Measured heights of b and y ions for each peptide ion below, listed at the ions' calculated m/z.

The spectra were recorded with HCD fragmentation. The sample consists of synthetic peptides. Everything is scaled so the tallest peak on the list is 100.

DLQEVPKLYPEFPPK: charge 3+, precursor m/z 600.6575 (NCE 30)
147.113 12 y1
229.118 46 b2
244.166 13 y2
341.218 70 y3
357.177 29 b3
357.695 37 y6(2+)
405.721 2 b7(2+)
439.226 4 y7(2+)
486.219 18 b4
488.287 26 y4
559.816 8 y9(2+)
585.288 12 b5
592.322 4 b10(2+)
608.342 100 y10(2+)
617.329 7 y5
657.876 28 y11(2+)
714.382 79 y6
722.398 44 y12(2+)
786.427 70 y13(2+)
877.445 22 y7
923.520 16 b8
990.529 19 y8
1086.583 4 b9
1118.625 3 y9
1215.677 22 y10

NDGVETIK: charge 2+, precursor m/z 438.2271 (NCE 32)
147.113 100 y1
230.077 57 b2
260.197 41 y2
287.099 15 b3
361.245 60 y3
490.287 83 y4
589.356 20 y5
646.377 62 y6

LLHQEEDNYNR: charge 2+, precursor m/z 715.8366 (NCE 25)
175.119 1 y1
227.175 1 b2
289.162 1 y2
364.234 16 b3
452.225 1 y3
492.293 6 b4
534.223 1 y8(2+)
566.268 7 y4
602.753 100 y9(2+)
621.336 4 b5
659.295 9 y10(2+)
681.295 3 y5
750.378 2 b6
810.338 6 y6
865.405 3 b7
939.380 13 y7
979.448 1 b8
1067.439 18 y8
1142.511 1 b9
1204.498 5 y9
1256.554 1 b10

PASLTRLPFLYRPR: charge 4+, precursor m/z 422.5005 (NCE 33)
169.097 4 b2
175.119 3 y1
272.172 3 y2
313.685 1 b6(2+)
352.714 1 y5(2+)
370.227 2 b7(2+)
418.753 1 b8(2+)
426.248 1 y6(2+)
472.610 1 b12(3+)
474.774 7 y7(2+)
477.958 3 y11(3+)
492.287 1 b9(2+)
506.968 40 y12(3+)
530.647 100 y13(3+)
531.316 49 y8(2+)
591.336 2 y4
630.361 1 b11(2+)
659.891 2 y10(2+)
708.411 6 b12(2+)
716.433 1 y11(2+)
739.446 1 b7
759.949 1 y12(2+)
948.541 1 y7

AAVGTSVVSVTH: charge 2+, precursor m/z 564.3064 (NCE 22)
143.081 15 b2
156.077 10 y1
242.150 27 b3
257.124 7 y2
299.171 14 b4
356.193 5 y3
400.219 15 b5
415.224 2 y8(2+)
443.225 27 y4
443.735 5 y9(2+)
487.251 10 b6
493.269 77 y10(2+)
528.788 9 y11(2+)
542.293 70 y5
586.320 15 b7
641.362 41 y6
685.388 9 b8
728.394 45 y7
772.420 2 b9
829.441 25 y8
886.463 100 y9
972.536 1 b11
985.531 20 y10

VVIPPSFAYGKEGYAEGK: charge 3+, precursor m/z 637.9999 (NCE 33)
147.113 8 y1
199.144 49 b2
204.134 16 y2
312.228 2 b3
333.177 5 y3
404.214 5 y4
624.299 10 y6
660.317 2 y12(2+)
703.833 6 y13(2+)
752.359 33 y14(2+)
753.341 13 y7
800.886 100 y15(2+)
857.428 4 y16(2+)
881.436 4 y8
938.458 9 y9
1101.521 9 y10
1172.558 6 y11
1319.627 2 y12
1406.659 2 y13
1503.711 6 y14

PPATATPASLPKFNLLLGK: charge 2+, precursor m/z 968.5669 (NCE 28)
147.113 4 y1
195.113 4 b2
204.134 8 y2
266.150 19 b3
317.218 23 y3
367.198 21 b4
430.302 19 y4
438.235 30 b5
539.282 93 b6
543.386 8 y5
657.429 11 y6
697.377 8 b14(2+)
699.429 3 y13(2+)
707.372 14 b8
749.953 4 y14(2+)
753.919 10 b15(2+)
794.404 20 b9
804.498 9 y7
810.461 28 b16(2+)
835.996 8 y16(2+)
867.003 41 b17(2+)
871.514 16 y17(2+)
895.514 10 b18(2+)
907.488 100 b10
920.041 57 y18(2+)
1029.646 46 y9
1132.636 7 b12
1142.730 9 y10
1229.762 4 y11
1279.704 4 b13
1393.747 3 b14
1397.851 87 y13
1498.899 14 y14
1506.832 6 b15
1569.936 8 y15
1619.916 3 b16

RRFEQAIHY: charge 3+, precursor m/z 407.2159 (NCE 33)
157.108 1 b2(2+)
182.081 19 y1
295.164 10 b4(2+)
313.210 1 b2
319.140 17 y2
359.193 37 b5(2+)
394.712 100 b6(2+)
432.224 1 y3
451.254 56 b7(2+)
503.261 1 y4
519.783 11 b8(2+)
589.320 3 b4
717.379 5 b5
788.416 17 b6
901.500 6 b7

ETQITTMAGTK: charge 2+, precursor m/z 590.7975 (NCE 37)
147.113 15 y1
231.098 2 b2
248.160 10 y2
305.182 32 y3
359.156 7 b3
376.219 46 y4
507.260 28 y5
608.307 33 y6
709.355 100 y7
822.439 34 y8
950.498 9 y9

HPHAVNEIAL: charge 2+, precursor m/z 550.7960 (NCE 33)
132.102 66 y1
203.139 52 y2
235.119 17 b2
328.667 24 b6(2+)
393.188 94 b7(2+)
443.215 9 b4
449.730 19 b8(2+)
485.249 10 b9(2+)
542.283 17 b5
656.326 11 b6
785.369 100 b7
898.453 34 b8
969.490 15 b9